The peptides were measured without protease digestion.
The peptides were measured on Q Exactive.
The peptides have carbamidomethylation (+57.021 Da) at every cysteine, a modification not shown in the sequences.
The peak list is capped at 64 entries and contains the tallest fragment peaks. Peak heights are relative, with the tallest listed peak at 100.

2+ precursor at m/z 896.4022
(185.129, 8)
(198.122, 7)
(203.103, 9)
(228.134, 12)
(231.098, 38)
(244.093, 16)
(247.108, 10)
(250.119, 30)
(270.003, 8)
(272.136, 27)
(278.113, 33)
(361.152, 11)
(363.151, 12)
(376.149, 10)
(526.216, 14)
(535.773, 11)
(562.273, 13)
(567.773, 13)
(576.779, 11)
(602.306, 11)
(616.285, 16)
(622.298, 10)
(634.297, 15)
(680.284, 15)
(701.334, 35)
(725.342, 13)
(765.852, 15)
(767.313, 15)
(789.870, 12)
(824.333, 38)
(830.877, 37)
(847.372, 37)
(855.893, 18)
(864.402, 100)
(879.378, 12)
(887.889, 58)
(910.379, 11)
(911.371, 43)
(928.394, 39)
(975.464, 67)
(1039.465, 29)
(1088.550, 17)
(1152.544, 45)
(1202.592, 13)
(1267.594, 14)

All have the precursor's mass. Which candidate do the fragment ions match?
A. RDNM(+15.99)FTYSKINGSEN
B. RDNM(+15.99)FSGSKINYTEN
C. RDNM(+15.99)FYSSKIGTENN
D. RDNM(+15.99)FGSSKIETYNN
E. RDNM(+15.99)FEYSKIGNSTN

B

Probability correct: 0.99
Identified fragments: internal-TE-CO at 203.103; internal-IN at 228.134; internal-TE at 231.098; y2-H2O at 244.093; internal-NY-CO at 250.119; b2 at 272.136; internal-NY at 278.113; y3 at 363.151; y4 at 526.216; b10-H2O²⁺ at 567.773; b10²⁺ at 576.779; b5-CH4SO at 616.285; b5 at 680.284; b13²⁺ at 765.852; b6 at 767.313; b7 at 824.333; b8-CH4SO at 847.372; y7-NH3 at 864.402; precursor-NH3²⁺ at 887.889; b8 at 911.371; b9-CH4SO at 975.464; b9 at 1039.465; b10-CH4SO at 1088.550; b10 at 1152.544; b11-CH4SO at 1202.592